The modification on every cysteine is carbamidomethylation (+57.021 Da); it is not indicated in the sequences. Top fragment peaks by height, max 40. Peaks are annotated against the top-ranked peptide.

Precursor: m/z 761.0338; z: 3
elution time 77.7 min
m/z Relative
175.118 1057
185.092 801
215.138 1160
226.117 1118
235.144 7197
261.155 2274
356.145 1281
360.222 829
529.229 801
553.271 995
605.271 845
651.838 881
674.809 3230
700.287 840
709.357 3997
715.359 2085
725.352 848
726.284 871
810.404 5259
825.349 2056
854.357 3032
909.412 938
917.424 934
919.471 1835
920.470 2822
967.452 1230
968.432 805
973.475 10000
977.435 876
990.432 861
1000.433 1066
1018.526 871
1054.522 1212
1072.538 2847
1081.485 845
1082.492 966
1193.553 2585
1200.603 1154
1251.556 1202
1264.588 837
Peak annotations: y1 +R (175.12), y4 +QSY (553.27), y6 +GV (709.36), y7 +T (810.40), y8 +Y (973.48), y9 +V (1072.54), y10 +Q (1200.60), b4 (529.23), b6 +NG (700.29), b8 +PG (854.36), b9 +I (967.45), b10 +N (1081.49), b11(2+) +Q (605.27), y9-H2O (1054.52), b10 iso1 (1082.49)
Assignment: MLHM[Oxidation]NGPGINQVYTGVQSYR (fair); M[Oxidation]LHMNGPGINQVYTGVQSYR (speculative)
The fragments leave the site open.
Protein: Uncharacterized protein (MEDL_53977, A0A8S3UH89)
Protein positions: 142-161
Protein's organism: Mytilus edulis
Precursor neutral mass: 2280.080 Da

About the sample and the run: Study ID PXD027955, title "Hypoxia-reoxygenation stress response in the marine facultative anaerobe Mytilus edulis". Biological source: Mytilus edulis. Sample details: material: digestive gland mitochondria; extract: phosphoprotein enrichment; treatment: normoxic control. The enzyme used for digestion was trypsin. Mass spectrometer used: Q Exactive.